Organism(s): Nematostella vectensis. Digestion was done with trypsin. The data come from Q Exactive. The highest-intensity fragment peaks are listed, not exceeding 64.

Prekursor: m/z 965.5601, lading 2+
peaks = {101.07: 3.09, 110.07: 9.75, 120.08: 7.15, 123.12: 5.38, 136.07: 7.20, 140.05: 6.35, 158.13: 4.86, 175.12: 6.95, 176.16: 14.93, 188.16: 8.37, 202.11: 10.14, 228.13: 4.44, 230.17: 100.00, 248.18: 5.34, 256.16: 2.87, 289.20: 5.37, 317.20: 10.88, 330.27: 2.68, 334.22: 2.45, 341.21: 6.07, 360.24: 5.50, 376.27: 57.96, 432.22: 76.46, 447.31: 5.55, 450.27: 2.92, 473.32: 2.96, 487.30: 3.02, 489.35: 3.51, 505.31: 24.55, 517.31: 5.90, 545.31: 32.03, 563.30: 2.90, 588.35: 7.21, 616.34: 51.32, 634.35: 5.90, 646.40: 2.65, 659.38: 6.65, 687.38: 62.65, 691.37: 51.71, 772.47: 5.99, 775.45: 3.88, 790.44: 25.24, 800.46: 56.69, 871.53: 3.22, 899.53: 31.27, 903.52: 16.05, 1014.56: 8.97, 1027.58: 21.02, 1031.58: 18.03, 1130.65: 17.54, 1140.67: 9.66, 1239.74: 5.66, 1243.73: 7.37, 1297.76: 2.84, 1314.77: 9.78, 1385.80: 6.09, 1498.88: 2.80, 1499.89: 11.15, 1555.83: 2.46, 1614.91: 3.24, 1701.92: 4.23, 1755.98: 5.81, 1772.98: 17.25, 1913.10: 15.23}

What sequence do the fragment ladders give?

The uncharged mass of the precursor at m/z 965.5601 (2+) is 1929.106 Da.

Series: y; read from: C-terminus; start: water plus a proton (19.018):
y1 376.27: +357.25 = K(+229.16)
y2 505.31: +129.04 = E
y3 634.35: +129.04 = E
y4 691.37: +57.02 = G
y5 790.44: +99.07 = V
y6 903.52: +113.08 = L/I
y7 1031.58: +128.06 = Q
y8 1130.65: +99.07 = V
y9 1243.73: +113.08 = L/I
y10 1314.77: +71.04 = A
y11 1385.80: +71.03 = A
y12 1498.88: +113.08 = L/I
Interval from the last y ion to the full peptide (MH+): 431.23 = perhaps A + M, or D + S, after taking off the terminal +229.16 (order unknown)

We read the b series from the N-terminus, starting from a proton (1.007):
b1 317.20: +316.19 = S with the terminal +229.16
b2 432.22: +115.02 = D
b3 545.31: +113.09 = L/I
b4 616.34: +71.03 = A
b5 687.38: +71.04 = A
b6 800.46: +113.08 = L/I
b7 899.53: +99.07 = V
b8 1027.58: +128.05 = Q
b9 1140.67: +113.09 = L/I
b10 1239.74: +99.07 = V

Peptide: (tmt)-SDLAALVQLVGEEK(tmt) | calculated mass: 1929.119 Da. The mass differences alone cannot distinguish L from I.

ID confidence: 0.99
Assigned peaks: 101.07 [imm Q], 228.13 [internal VQ], 230.17 [intact tag], 256.16 [internal LAA], 289.20 [a1], 317.20 [b1], 341.21 [internal LVQ], 376.27 [y1], 432.22 [b2], 487.30 [y2-H2O], 505.31 [y2], 517.31 [a3], 545.31 [b3], 588.35 [a4], 616.34 [b4], 634.35 [y3], 659.38 [a5], 687.38 [b5], 691.37 [y4], 772.47 [a6], 790.44 [y5], 800.46 [b6], 871.53 [a7], 899.53 [b7], 903.52 [y6], 1014.56 [y7-NH3], 1027.58 [b8], 1031.58 [y7], 1130.65 [y8], 1140.67 [b9], 1239.74 [b10], 1243.73 [y9], 1314.77 [y10], 1385.80 [y11], 1498.88 [y12]